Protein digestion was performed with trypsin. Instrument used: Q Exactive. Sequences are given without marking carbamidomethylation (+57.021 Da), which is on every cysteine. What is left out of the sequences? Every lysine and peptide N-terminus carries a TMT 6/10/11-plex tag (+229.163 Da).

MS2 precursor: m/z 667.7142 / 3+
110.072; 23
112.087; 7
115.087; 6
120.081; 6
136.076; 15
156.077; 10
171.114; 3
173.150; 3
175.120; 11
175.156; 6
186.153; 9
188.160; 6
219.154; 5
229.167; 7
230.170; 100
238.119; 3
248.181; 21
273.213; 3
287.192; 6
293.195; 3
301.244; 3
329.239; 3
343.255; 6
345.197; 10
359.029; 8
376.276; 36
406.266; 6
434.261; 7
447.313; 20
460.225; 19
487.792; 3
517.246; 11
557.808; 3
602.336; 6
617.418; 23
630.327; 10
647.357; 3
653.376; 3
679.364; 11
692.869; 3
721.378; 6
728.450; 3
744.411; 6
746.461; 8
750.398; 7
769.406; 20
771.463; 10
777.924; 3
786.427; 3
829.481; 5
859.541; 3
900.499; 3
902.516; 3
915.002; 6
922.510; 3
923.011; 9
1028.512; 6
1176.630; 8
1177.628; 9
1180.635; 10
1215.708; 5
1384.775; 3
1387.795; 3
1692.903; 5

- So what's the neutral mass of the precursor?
  The calculation (m/z − 1.00728) × 3 returns 2000.121 Da.

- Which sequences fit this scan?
  DDGIRPGTTLEGLAK
ID confidence: 0.99
Competing matches: nothing close

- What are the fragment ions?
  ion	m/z
immonium R-17	112.087
whole tag	230.170
b1	345.197
y1	376.276
y2	447.313
b2	460.225
b3	517.246
a4	602.336
y4	617.418
b4	630.327
b11^2+	692.869
b12^2+	721.378
y5-18	728.450
y5	746.461
b5-17	769.406
y13^2+	771.463
b13^2+	777.924
b5	786.427
y6	859.541
y10	1215.708

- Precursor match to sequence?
  Theory gives m/z 667.7175; the error is then -5.0 ppm.

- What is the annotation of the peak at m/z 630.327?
  m/z 630.327 is assigned as b4, that is, the first 4 residues (DDGI), charge 1+.

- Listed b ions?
  b1, b2, b3, b4, b5, b11, b12 and b13.

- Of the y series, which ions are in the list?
  y1, y2, y4, y5, y6, y10 and y13.